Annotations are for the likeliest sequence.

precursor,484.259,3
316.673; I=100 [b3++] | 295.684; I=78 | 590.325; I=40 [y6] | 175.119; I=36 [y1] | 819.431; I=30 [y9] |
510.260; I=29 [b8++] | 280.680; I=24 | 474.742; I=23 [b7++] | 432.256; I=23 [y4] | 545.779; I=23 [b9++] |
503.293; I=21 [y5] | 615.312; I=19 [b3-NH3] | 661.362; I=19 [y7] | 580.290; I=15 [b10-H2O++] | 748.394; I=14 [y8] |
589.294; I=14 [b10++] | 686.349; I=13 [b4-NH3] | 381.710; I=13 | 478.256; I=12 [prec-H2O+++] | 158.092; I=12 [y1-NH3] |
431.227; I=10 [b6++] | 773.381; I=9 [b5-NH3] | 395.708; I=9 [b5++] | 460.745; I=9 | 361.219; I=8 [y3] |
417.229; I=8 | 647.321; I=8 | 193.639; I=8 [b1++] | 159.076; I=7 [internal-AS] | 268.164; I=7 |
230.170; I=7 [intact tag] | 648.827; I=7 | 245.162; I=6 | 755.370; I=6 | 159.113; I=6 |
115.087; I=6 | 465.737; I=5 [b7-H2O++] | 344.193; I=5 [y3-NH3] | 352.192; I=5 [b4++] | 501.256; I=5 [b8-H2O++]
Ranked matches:
1) [TMT6plex]-RMDASASAASVR, near certain
Elemental formula: C55[13C]4H104N19[15N]O20S
Calculated monoisotopic mass: 1449.7561 Da
Explained intensity: 75%
Residues the ladder does not order: M2-D3

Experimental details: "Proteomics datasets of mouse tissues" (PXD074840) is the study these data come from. Sample organism: Mus musculus. Tissue lysis in RIPA, acetone precipitation, trypsin digestion, TMT11plex labelling, ZIC-HILIC glycopeptide enrichment; Vanquish Neo nanoLC, Orbitrap Exploris 240, DDA stepped HCD. Conditions of this sample: strain: C57BL/6N; sex: male and female mixed in TMT set. Cleavage enzyme: trypsin. Instrument = Orbitrap Exploris 240; fragmentation = HCD.